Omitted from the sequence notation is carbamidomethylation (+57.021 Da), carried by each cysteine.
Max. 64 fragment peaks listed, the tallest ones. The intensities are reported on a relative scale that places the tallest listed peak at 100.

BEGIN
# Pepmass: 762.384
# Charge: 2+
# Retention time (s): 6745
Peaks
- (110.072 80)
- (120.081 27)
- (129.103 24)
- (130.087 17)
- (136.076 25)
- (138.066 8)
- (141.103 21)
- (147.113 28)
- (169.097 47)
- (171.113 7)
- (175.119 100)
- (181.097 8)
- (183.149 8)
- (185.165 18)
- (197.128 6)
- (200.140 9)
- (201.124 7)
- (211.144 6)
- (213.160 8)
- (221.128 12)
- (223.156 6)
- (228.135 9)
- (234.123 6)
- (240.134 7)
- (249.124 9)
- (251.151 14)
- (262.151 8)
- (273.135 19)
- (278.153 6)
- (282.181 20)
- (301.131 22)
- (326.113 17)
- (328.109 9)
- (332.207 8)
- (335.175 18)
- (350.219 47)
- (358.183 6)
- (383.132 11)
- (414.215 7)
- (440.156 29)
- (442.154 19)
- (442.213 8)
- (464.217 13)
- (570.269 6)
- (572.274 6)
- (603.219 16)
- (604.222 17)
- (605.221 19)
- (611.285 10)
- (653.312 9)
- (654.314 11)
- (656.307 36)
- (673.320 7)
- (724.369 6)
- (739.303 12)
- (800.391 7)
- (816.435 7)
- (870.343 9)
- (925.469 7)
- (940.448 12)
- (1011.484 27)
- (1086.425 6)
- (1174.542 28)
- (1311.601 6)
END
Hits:
* VLHYASELFEGMK (99%)
Modified residues: none
Calculated mass: 1522.7490 Da
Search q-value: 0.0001
Protein: Branched-chain-amino-acid aminotransferase, cytosolic (bcat-1, P54688)
Measured neutral mass: 1522.753 Da
Order taken from the database: V1-L2, S6-E7
Assigned peaks: 110.072 [H immonium] | 120.081 [F immonium] | 129.103 [y1-H2O] | 130.087 [y1-NH3] | 136.076 [Y immonium] | 147.113 [y1] | 185.165 [a2] | 213.160 [b2] | 223.156 [LH-CO internal] | 251.151 [LH internal] | 273.135 [HY-CO internal] | 278.153 [y2] | 301.131 [HY internal] | 332.207 [b3-H2O] | 335.175 [y3] | 350.219 [b3] | 414.215 [LHY internal] | 464.217 [y4] | 611.285 [y5] | 656.307 [y11(2+)] | 724.369 [y6] | 800.391 [b7] | 940.448 [y8] | 1011.484 [y9] | 1174.542 [y10] | 1311.601 [y11]

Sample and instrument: Species listed for the study: Caenorhabditis elegans and Homo sapiens. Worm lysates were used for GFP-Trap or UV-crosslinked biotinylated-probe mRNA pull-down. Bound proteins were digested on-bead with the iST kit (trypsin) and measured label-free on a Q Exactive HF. Protein digestion was performed with trypsin. Which instrument and fragmentation? Q Exactive HF and HCD.